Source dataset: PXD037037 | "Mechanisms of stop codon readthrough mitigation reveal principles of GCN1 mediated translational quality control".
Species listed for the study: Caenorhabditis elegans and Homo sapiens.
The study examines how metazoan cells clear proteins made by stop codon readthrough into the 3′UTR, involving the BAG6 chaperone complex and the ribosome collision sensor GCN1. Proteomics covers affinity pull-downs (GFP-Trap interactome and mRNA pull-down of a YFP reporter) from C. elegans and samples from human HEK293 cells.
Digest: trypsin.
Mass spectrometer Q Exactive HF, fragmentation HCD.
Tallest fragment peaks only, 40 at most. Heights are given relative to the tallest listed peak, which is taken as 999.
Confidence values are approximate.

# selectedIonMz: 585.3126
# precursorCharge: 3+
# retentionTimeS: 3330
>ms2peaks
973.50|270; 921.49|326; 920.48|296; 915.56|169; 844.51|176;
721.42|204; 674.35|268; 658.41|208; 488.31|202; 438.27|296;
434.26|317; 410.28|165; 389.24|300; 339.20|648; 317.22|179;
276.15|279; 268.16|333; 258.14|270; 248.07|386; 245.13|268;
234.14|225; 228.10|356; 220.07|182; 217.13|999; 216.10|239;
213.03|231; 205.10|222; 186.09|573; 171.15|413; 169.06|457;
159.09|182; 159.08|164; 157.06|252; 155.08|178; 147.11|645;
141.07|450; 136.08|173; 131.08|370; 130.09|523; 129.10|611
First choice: ANPFGGASHAK(cm)GIVLEK
Reliability: 0.75
Not ruled out: another sequence or form (0.25)
Identified fragments: 147.11 (y1); 276.15 (y2); 389.24 (y3); 488.31 (y4); 658.41 (y6); 844.51 (y7); 915.56 (y8); 186.09 (b2); 129.10 (y1-H2O); 130.09 (y1-NH3); 258.14 (y2-H2O); 169.06 (b2-NH3); 674.35 (b14-H2O^2); 216.10 (GAS internal)